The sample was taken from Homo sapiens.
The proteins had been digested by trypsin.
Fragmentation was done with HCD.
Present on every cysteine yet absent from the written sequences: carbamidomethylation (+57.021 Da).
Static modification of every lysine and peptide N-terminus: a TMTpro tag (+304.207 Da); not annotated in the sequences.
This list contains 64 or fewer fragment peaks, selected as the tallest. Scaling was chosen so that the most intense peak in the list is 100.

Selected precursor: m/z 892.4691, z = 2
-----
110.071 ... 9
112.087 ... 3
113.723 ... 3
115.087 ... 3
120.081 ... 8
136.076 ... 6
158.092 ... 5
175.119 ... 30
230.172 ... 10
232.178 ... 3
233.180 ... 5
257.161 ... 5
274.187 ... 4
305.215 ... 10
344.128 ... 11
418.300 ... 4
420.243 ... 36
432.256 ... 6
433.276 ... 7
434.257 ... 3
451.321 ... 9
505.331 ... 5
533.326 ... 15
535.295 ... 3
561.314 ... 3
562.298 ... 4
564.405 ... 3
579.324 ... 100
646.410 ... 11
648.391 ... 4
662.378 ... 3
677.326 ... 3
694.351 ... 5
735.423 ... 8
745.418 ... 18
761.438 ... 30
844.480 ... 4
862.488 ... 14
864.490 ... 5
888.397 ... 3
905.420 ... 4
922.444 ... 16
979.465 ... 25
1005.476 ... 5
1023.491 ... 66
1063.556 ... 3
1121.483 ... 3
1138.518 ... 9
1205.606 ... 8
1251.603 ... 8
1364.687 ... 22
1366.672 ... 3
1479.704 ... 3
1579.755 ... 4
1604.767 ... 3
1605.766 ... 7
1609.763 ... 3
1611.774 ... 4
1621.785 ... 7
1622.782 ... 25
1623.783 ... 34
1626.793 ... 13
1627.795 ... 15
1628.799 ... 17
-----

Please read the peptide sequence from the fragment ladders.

The precursor, m/z 892.4691 with charge state 2+, has neutral mass 1782.924 Da.

y series | from C-terminus | start H2O + H+ (19.018):
y1 175.119: +156.101 = R
y2 274.187: +99.068 = V
y4 432.256: +158.069 = a gap that fits A + S, or G + T (order open)
y5 579.324: +147.068 = F
y6 694.351: +115.027 = D
y8 922.444: +228.093 = a gap that fits D + L/I, or E + V, or M + P, or N + N (order open)
y9 1023.491: +101.047 = T
y10 1138.518: +115.027 = D
y11 1251.603: +113.085 = L/I
y12 1364.687: +113.084 = L/I
Last y -> MH+ (whole peptide): 419.24 = D with the terminal +304.21

b series from the N-terminal end, starting value H+ (1.007):
b1 420.243: +419.236 = D with the terminal +304.21
b2 533.326: +113.083 = L/I
b3 646.410: +113.084 = L/I
b4 761.438: +115.028 = D
b5 862.488: +101.050 = T
b? 1205.606: +343.118 = a stretch that the mass alone does not identify

What the steps support is DLLDT<gap 228.093>DF<gap 158.069>VR; they leave the rest open. Mass does not tell L from I, so L stands for either.

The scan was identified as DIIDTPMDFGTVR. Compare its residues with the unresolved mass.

228.093 Da is PM, whose residues add up to 228.093.
158.069 Da is GT, whose residues add up to 158.069.
The whole peptide comes to 1782.915 Da, against 1782.924 measured.

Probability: 99%
Marked peaks: 112.087 = Imm-R-NH3, 120.081 = Imm-F, 158.092 = y1-NH3, 175.119 = y1, 257.161 = y2-NH3, 274.187 = y2, 305.215 = intact tag, 344.128 = int PMD, 420.243 = b1, 432.256 = y4, 505.331 = a2, 533.326 = b2, 561.314 = y5-H2O, 562.298 = y5-NH3, 579.324 = y5, 646.410 = b3, 677.326 = y6-NH3, 694.351 = y6, 761.438 = b4, 844.480 = b5-H2O, 862.488 = b5, 905.420 = y8-NH3, 922.444 = y8, 1005.476 = y9-H2O, 1023.491 = y9, 1121.483 = y10-NH3, 1138.518 = y10, 1205.606 = b8, 1251.603 = y11, 1364.687 = y12